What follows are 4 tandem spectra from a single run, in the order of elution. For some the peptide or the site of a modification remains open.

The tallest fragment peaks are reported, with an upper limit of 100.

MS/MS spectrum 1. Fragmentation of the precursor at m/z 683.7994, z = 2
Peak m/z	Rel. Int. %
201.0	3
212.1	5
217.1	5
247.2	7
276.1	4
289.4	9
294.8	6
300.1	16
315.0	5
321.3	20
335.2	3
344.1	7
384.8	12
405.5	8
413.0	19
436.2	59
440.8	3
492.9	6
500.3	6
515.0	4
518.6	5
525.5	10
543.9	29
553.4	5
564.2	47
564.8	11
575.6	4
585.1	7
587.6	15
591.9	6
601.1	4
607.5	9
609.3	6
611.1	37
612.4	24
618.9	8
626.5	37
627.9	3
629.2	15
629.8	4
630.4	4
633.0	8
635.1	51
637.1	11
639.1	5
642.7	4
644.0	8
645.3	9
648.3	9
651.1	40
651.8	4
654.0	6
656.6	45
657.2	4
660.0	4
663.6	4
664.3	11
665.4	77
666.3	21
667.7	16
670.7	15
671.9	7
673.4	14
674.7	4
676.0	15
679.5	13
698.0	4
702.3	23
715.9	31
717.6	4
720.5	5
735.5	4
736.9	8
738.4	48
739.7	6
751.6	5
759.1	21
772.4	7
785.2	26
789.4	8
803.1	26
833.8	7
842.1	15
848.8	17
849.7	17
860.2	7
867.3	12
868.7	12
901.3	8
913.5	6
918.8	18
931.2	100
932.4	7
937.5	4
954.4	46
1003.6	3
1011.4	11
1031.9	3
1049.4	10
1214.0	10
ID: [+42.0106]-AADISESSGADC[+71.0371]K
Certainty: highly likely, 90%
Protein's organism: Homo sapiens
Measured neutral mass: 1365.584 Da
Identified fragments: 300.1: b3, 321.3: y2, 413.0: b4, 436.2: y3, 500.3: b5, 564.2: y5, 611.1: b6-H2O, 629.2: b6, 651.1: y6, 738.4: y7, 785.2: b8-H2O, 803.1: b8, 860.2: b9, 867.3: y8, 931.2: b10, 932.4: b10 isotope, 954.4: y9, 1049.4: y10-H2O

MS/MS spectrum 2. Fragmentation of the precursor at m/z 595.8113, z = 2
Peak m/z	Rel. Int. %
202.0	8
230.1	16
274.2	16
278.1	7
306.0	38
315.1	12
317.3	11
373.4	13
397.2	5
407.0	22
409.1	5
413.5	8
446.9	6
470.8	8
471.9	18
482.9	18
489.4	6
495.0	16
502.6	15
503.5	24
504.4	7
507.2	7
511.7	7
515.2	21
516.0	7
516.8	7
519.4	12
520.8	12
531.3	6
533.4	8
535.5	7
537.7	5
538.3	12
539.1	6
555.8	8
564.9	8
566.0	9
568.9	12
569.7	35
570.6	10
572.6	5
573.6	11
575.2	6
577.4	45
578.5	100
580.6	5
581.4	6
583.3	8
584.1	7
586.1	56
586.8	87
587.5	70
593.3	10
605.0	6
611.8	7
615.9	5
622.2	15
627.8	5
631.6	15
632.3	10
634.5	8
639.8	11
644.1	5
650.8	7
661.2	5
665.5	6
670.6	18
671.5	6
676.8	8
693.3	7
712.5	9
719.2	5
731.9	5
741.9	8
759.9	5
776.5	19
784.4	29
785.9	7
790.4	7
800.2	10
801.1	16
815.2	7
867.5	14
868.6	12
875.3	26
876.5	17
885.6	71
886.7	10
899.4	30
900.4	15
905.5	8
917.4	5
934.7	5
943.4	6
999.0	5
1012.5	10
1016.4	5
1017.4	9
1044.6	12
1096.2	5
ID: C[+71.0371]MTNTPVVVR
Certainty: highly likely, 90%
Protein's organism: Homo sapiens
Measured neutral mass: 1189.608 Da
Identified fragments: 274.2: y2, 278.1: a2, 306.0: b2, 373.4: y3, 407.0: b3, 569.7: y5, 570.6: y5 isotope, 586.8: parent-H2O²⁺, 622.2: b5, 670.6: y6, 671.5: y6 isotope, 719.2: b6, 784.4: y7, 790.4: a7, 867.5: y8-H2O, 885.6: y8, 886.7: y8 isotope, 899.4: b8-H2O, 917.4: b8

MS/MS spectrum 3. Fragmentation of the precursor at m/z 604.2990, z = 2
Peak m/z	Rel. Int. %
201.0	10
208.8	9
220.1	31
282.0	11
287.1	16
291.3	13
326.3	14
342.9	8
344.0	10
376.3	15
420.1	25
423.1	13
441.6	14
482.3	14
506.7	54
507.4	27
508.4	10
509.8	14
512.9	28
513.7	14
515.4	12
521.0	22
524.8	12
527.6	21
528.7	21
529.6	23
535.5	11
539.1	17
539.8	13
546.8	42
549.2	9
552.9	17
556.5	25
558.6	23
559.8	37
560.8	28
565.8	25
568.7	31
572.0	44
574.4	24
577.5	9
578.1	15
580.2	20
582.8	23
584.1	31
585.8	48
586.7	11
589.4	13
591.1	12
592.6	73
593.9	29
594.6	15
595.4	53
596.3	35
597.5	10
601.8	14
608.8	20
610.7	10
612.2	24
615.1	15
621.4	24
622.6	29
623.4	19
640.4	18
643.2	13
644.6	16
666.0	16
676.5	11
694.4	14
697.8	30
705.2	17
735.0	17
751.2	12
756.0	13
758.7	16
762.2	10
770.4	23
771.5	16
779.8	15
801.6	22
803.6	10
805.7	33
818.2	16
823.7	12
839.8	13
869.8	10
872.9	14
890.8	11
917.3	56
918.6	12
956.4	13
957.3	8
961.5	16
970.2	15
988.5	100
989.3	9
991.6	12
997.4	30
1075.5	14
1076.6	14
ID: unassigned
Measured neutral mass: 1206.583 Da

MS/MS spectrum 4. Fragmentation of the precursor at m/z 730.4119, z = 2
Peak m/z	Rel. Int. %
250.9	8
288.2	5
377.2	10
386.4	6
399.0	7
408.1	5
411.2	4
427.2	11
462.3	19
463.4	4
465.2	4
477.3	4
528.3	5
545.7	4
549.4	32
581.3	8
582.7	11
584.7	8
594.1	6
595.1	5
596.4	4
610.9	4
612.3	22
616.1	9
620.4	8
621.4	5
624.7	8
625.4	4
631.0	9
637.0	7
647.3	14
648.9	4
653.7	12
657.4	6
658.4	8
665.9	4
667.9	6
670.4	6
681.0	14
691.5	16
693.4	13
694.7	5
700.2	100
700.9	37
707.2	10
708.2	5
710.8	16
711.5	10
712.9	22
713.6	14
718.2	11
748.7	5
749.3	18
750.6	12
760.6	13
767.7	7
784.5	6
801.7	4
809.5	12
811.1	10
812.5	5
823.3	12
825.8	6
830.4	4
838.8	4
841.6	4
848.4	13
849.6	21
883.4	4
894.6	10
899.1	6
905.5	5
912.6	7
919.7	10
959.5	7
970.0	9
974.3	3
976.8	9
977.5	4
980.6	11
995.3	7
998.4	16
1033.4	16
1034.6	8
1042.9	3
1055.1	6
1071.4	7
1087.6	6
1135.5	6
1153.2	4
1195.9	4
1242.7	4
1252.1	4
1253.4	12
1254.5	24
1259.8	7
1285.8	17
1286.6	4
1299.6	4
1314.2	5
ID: SLLINAVEASC[+71.0371]IR
Certainty: highly likely, 90%
Measured neutral mass: 1458.809 Da
Identified fragments: 288.2: y2, 427.2: b4, 462.3: y3, 463.4: y3 isotope, 549.4: y4, 612.3: b6, 620.4: y5, 693.4: b7-H2O, 711.5: b7, 749.3: y6, 830.4: y7-H2O, 848.4: y7, 894.6: b9-NH3, 980.6: b10-H2O, 998.4: b10, 1033.4: y9, 1034.6: y9 isotope, 1242.7: y11-NH3, 1285.8: b12

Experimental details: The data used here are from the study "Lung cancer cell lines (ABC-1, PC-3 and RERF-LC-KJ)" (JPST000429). Origin (species): Homo sapiens. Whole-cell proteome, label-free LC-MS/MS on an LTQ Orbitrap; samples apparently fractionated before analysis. Sample details: strain: ABC-1; material: cells; health: lung adenocarcinoma. Protein cleavage by trypsin. Note that the data were acquired on LTQ Orbitrap with CID fragmentation. Fragment m/z values are accurate only to about 0.5.